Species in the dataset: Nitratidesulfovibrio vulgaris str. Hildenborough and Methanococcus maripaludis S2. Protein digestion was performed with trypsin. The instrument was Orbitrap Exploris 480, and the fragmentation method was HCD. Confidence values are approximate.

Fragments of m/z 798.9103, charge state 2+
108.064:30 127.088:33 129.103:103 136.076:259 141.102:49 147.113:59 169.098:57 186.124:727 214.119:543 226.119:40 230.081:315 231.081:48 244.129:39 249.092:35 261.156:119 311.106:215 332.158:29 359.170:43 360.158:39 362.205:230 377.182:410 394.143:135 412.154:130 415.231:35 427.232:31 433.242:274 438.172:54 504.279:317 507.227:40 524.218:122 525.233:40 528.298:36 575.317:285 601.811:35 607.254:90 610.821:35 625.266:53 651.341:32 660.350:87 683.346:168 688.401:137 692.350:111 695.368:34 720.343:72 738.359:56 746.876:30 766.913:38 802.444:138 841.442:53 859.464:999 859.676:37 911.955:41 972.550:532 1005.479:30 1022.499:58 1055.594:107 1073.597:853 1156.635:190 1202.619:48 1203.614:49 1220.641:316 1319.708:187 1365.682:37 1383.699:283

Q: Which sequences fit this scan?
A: NVYM[Oxidation]TLGNLAAATNK 99%

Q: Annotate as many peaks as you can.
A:
  147.113 y1+
  261.156 y2+
  362.205 y3+
  433.242 y4+
  504.279 y5+
  575.317 y6+
  688.401 y7+
  802.444 y8+
  859.464 y9+
  972.550 y10+
  1073.597 y11+
  1220.641 y12+
  610.821 y12++
  1383.699 y13+
  692.350 y13++
  214.119 b2+
  377.182 b3+
  524.218 b4+
  625.266 b5+
  1022.499 b9+
  129.103 y1-H2O+
  244.129 y2-NH3+
  415.231 y4-H2O+
  1055.594 y11-H2O+
  528.298 y11-H2O++
  1156.635 y12-CH4SO+
  1202.619 y12-H2O+
  1203.614 y12-NH3+
  601.811 y12-H2O++
  1365.682 y13-H2O+
  660.350 y13-CH4SO++
  683.346 y13-H2O++
  359.170 b3-H2O+
  360.158 b3-NH3+
  607.254 b5-H2O+
  720.343 b6-H2O+
  1005.479 b9-NH3+
  186.124 a2+
  766.913 precursor-CH4SO++
  231.081 int M[Oxidation]T-H2O
  249.092 int M[Oxidation]T
  311.106 int YM[Oxidation]
  394.143 int YM[Oxidation]T-H2O
  412.154 int YM[Oxidation]T
  136.076 imm(Y)

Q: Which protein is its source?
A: 5,10-methylenetetrahydromethanopterin reductase (mer, Q6M159, Methanococcus maripaludis), residues 41 to 55.

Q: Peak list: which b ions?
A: b2, b3, b4, b5 and b9.

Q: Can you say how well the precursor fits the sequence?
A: The mass error is +5.2 ppm, as the calculated m/z is 798.9061.

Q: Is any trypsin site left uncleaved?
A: None present.